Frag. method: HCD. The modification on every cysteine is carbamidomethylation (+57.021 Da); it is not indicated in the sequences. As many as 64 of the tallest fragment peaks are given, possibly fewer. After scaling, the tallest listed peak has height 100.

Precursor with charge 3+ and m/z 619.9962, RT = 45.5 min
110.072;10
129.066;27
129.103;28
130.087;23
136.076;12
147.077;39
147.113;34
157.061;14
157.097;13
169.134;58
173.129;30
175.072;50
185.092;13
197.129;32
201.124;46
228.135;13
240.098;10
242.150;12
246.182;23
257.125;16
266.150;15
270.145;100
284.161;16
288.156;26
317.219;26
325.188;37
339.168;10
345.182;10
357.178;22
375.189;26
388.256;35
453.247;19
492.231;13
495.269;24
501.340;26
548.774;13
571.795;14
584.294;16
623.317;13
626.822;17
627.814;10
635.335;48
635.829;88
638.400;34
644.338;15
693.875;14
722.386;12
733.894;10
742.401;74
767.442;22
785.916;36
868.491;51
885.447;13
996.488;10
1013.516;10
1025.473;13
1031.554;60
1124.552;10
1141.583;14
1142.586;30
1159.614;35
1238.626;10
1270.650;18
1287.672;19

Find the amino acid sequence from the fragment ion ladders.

The precursor sits at m/z 619.9962 with charge 3+, so the neutral mass is 1856.967 Da.

y series, read from the C-terminus, starting from water plus a proton (19.018):
y1 147.113: +128.095 = K
y2 246.182: +99.069 = V
y3 317.219: +71.037 = A
y4 388.256: +71.037 = A
y5 501.340: +113.084 = L/I
y6 638.400: +137.060 = H
y7 767.442: +129.042 = E
y8 868.491: +101.049 = T
y9 1031.554: +163.063 = Y
y10 1159.614: +128.060 = Q
y11 1287.672: +128.058 = Q
Intact peptide (MH+) less the final y ion: 570.30 = an unassigned stretch

b ions in order from the N-terminus, measured from a proton (1.007):
b2 175.072: +174.065 = maybe S + S
b3 288.156: +113.084 = L/I
b4 375.189: +87.033 = S

The complement of y 1287.672 lies 196.12 from b 375.189: a mass that would fit P + V

These steps get as far as {174.065}LS{196.12}QQYTEHLAAVK, leaving the gaps open. Read L as L or I.

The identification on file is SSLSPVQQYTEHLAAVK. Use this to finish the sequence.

The gap of 174.065 is SS, calculated 174.064.
The gap of 196.12 is PV, calculated 196.121.
Total: 1856.963 Da calculated, 1856.967 Da from the precursor.

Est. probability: 0.99
Interpreted peaks: 147.11 = y1+; 246.18 = y2+; 317.22 = y3+; 388.26 = y4+; 501.34 = y5+; 638.40 = y6+; 767.44 = y7+; 868.49 = y8+; 1031.55 = y9+; 1159.61 = y10+; 1287.67 = y11+; 644.34 = y11++; 693.88 = y12++; 742.40 = y13++; 785.92 = y14++; 175.07 = b2+; 288.16 = b3+; 375.19 = b4+; 129.10 = y1-H2O+; 130.09 = y1-NH3+; 1142.59 = y10-NH3+; 571.80 = y10-NH3++; 1270.65 = y11-NH3+; 635.34 = y11-H2O++; 635.83 = y11-NH3++; 733.89 = y13-NH3++; 157.06 = b2-H2O+; 270.15 = b3-H2O+; 357.18 = b4-H2O+; 147.08 = a2+; 157.10 = int SP-CO; 169.13 = int PV-CO; 173.13 = int SL-CO; 185.09 = int SP; 197.13 = int PV; 201.12 = int SL; 228.14 = int VQ; 242.15 = int AAV; 257.13 = int QQ; 266.15 = int SPV-H2O; 284.16 = int SPV; 325.19 = int PVQ; 453.25 = int PVQQ; 110.07 = immonium H; 136.08 = immonium Y